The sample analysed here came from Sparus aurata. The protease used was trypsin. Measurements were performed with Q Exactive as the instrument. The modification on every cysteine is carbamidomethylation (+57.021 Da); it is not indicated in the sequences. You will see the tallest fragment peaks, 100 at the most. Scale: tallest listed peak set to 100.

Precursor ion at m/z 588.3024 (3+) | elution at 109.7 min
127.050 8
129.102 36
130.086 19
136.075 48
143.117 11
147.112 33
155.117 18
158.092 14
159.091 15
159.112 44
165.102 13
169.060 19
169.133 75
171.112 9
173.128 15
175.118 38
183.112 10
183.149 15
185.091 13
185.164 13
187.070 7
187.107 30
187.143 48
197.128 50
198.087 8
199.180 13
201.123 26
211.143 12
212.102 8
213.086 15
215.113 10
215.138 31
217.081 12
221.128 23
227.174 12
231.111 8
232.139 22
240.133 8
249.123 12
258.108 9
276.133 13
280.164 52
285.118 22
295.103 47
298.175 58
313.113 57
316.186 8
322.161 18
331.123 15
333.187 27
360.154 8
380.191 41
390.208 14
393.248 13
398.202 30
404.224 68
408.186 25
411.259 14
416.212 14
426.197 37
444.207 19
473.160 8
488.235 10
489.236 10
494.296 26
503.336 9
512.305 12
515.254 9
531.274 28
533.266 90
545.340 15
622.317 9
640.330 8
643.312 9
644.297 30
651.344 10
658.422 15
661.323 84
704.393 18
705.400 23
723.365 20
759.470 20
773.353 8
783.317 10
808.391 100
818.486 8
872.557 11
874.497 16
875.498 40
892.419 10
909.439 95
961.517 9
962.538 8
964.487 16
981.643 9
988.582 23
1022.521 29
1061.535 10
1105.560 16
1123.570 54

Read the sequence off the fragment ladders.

For precursor m/z 588.3024 and charge 3+: neutral mass 1761.885 Da.

In the y series, reading runs from the C-terminus and begins at water plus a proton (19.018):
y1 175.118: +156.100 = R
y2 232.139: +57.021 = G
y3 333.187: +101.048 = T
y4 404.224: +71.037 = A
y5 533.266: +129.042 = E
y6 661.323: +128.057 = Q
y7 808.391: +147.068 = F
y8 909.439: +101.048 = T
y9 1022.521: +113.082 = L/I
y10 1123.570: +101.049 = T
The last y ion falls 639.32 short of MH+, which corresponds to a gap that this step does not resolve

In the b series, reading runs from the N-terminus and begins at a proton (1.007):
b 187.070: +186.063 = a gap that could be W, or A + D, or E + G
b 331.123: +144.053 = a gap that could be G + S
b 444.207: +113.084 = L/I
b 640.330: +196.123 = a gap that could be P + V

Putting the steps together: <186.063><144.053>L<196.123>TLTFQEATGR. This is not a full sequence. L stands for leucine or isoleucine, which have the same mass.

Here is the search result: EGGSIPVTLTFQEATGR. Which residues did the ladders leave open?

186.063: EG, 186.064 by calculation
144.053: GS, 144.053 by calculation
196.123: PV, 196.121 by calculation
Calculated mass 1761.890 Da; observed 1761.885 Da.

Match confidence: 99%
Labelled peaks: 808.391 y7, 909.439 y8, 533.266 y5, 661.323 y6, 404.224 y4, 298.175 int SIP, 313.113 b4-H2O, 1123.570 y10, 280.164 int SIP-H2O, 175.118 y1, 426.197 b5-H2O, 644.297 y6-NH3, 1022.521 y9, 333.187 y3, 232.139 y2, 723.365 b8-H2O, 169.060 b2-H2O, 444.207 b5, 322.161 y6-H2O++, 1105.560 y10-H2O, 331.123 b4, 411.259 int IPVT, 416.212 a5, 158.092 y1-NH3, 512.305 int PVTLT, 651.344 y12-H2O++, 215.113 y2-NH3, 892.419 y8-NH3, 515.254 y5-H2O, 643.312 y6-H2O, 622.317 b7-H2O, 316.186 int TLT, 640.330 b7, 187.070 b2